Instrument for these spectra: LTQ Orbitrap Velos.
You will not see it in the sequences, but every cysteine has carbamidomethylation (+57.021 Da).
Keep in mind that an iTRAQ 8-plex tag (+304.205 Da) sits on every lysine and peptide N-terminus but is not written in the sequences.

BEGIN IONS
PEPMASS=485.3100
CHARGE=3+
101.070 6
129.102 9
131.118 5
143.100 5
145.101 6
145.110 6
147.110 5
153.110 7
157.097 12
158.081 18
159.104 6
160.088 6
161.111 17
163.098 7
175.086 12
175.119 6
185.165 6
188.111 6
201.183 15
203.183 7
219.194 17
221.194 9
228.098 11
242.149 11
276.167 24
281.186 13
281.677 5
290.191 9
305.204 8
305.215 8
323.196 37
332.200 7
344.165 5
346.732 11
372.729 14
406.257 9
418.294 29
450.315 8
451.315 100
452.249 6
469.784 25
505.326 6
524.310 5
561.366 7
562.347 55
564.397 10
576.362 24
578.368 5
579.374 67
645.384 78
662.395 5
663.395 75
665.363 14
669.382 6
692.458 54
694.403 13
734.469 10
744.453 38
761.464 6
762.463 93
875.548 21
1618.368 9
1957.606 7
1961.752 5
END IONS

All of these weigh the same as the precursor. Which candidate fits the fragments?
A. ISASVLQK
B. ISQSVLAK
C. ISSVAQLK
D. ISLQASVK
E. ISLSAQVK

ISASVLQK, choice A. A count of matched b and y ions gives 11 for A, 3 for B, 7 for C, 3 for D and 3 for E.

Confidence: very high, 99%
Annotated peaks: {"101.070": "immonium Q", "242.149": "int LQ", "281.677": "y2-17^2", "290.191": "y2^2", "305.215": "cleaved tag", "346.732": "y3^2", "418.294": "b1", "451.315": "y1", "505.326": "b2", "561.366": "y2-18", "562.347": "y2-17", "576.362": "b3", "579.374": "y2", "645.384": "b4-18", "663.395": "b4", "692.458": "y3", "734.469": "a5", "744.453": "b5-18", "762.463": "b5", "875.548": "b6"}